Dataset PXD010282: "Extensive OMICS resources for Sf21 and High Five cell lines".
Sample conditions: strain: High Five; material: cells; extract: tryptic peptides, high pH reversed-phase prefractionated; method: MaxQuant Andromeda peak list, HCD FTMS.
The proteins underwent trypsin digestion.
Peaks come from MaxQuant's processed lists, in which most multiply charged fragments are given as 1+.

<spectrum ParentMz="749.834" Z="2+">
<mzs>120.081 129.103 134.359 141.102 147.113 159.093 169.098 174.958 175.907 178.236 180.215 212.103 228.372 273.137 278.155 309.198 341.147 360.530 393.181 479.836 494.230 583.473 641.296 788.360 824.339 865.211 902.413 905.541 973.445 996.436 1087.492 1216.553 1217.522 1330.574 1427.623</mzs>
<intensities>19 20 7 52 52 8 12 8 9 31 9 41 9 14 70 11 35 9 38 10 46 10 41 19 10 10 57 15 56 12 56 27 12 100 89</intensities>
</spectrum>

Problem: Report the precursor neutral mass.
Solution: The m/z less the proton mass (1.00728), all multiplied by 2, is 1497.653 Da.

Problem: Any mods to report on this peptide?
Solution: No modifications to list.

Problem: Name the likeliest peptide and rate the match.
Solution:
- APNENANFFTDMK, 99%

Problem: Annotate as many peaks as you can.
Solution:
imm. F: 120.081
y(1)-H2O: 129.103
a(2): 141.102
y(1): 147.113
b(2): 169.098
PN internal: 212.103
y(2): 278.155
PNE internal: 341.147
y(3): 393.181
y(4): 494.230
y(5): 641.296
y(6): 788.360
y(7): 902.413
y(8): 973.445
y(9): 1087.492
y(11): 1330.574
y(12): 1427.623

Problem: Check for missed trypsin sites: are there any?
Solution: Zero.

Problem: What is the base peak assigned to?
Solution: m/z 1330.574 corresponds to y(11), i.e. the last 11 residues (NENANFFTDMK), charge 1+.

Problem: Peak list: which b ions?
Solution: b2.

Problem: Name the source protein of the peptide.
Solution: Group XV phospholipase A2-like (LOC113493076, A0A7E5VEK8, Trichoplusia ni), residues 153 to 165.